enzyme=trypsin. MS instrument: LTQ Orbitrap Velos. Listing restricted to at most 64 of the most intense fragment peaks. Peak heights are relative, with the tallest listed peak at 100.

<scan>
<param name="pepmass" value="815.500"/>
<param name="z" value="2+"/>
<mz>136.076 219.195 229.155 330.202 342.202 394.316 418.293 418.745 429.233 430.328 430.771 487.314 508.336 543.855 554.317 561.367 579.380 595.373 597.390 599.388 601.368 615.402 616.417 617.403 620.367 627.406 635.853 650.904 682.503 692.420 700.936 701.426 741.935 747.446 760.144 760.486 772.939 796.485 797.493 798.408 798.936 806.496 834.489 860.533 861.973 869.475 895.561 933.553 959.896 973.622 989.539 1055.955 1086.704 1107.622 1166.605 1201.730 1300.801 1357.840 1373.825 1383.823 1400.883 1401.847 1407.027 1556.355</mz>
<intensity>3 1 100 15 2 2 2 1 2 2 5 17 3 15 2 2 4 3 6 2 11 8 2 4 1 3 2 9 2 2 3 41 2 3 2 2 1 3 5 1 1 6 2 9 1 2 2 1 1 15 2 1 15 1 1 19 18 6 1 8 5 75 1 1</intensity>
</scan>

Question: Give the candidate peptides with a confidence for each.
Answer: (itraq8)-LSELLLLDVTPL (99%)

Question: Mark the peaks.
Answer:
* 229.155 = y2
* 330.202 = y3
* 342.202 = internal-LLD
* 418.293 = b1
* 429.233 = internal-LDVT
* 487.314 = b2-18
* 747.446 = b4
* 806.496 = prec-18(2+)
* 860.533 = b5
* 973.622 = b6
* 1086.704 = b7
* 1201.730 = b8
* 1300.801 = b9
* 1383.823 = b10-18
* 1401.847 = b10

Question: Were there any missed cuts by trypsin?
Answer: No missed cleavages.

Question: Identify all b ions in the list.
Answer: b1, b4, b5, b6, b7, b8, b9 and b10.